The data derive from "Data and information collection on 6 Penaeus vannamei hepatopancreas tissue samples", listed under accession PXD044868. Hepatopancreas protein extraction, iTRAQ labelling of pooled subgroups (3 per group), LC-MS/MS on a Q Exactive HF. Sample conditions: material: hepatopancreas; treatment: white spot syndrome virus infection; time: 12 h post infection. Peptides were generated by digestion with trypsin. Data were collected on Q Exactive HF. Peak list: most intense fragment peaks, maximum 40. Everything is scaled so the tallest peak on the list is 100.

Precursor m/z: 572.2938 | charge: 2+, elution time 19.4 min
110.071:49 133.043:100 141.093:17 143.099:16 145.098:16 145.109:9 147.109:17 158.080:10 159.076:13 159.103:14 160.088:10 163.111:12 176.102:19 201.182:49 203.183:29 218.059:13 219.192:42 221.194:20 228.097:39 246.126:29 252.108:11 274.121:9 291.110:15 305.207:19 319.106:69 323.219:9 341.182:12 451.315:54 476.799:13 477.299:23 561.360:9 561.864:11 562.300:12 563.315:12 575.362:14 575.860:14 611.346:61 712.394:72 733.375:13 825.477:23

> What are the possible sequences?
{"TGC[Carbamidomethyl]LTC[Carbamidomethyl]K[iTRAQ8plex]": 0.98}

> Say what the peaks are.
m/z 133.04: Imm-C(cam)
m/z 159.08: b2
m/z 291.11: a3
m/z 319.11: b3
m/z 451.32: y1
m/z 611.35: y2
m/z 712.39: y3
m/z 825.48: y4

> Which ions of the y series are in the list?
y1, y2, y3 and y4.